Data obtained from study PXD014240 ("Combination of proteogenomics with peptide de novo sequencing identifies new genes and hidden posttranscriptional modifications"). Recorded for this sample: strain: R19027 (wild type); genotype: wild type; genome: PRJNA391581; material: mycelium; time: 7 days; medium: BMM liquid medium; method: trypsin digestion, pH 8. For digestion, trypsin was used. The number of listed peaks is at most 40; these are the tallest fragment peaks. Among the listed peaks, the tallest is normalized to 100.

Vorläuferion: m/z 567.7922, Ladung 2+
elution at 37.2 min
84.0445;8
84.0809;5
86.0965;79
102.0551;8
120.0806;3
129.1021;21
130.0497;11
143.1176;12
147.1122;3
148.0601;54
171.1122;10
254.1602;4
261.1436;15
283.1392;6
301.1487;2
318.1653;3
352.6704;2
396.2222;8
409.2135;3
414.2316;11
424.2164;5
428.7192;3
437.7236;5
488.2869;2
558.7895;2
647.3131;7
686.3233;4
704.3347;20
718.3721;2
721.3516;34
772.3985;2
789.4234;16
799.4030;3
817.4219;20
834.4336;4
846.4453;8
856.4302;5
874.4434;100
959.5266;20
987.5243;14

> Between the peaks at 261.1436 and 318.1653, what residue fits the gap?
The step is 57.0217; glycine (G) has residue mass 57.0215 and matches it.

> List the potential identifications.
RPYTEGLGLE (confidence 99%)

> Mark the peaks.
* 148.0601 = y1
* 261.1436 = y2
* 318.1653 = y3
* 254.1602 = b2
* 647.3131 = b5
* 704.3347 = b6
* 352.6704 = b6 2+
* 817.4219 = b7
* 409.2135 = b7 2+
* 874.4434 = b8
* 437.7236 = b8 2+
* 987.5243 = b9
* 130.0497 = y1-H2O
* 686.3233 = b6-H2O
* 799.4030 = b7-H2O
* 856.4302 = b8-H2O
* 428.7192 = b8-H2O 2+
* 789.4234 = a7
* 846.4453 = a8
* 959.5266 = a9
* 558.7895 = parent-H2O 2+
* 143.1176 = internal-GL-CO
* 171.1122 = internal-GL
* 84.0445 = immonium E-H2O
* 86.0965 = immonium L/I
* 102.0551 = immonium E

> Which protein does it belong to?
Dihydrolipoyl dehydrogenase (SMACR_08297, A0A8S8ZJB7), residues 312 to 321.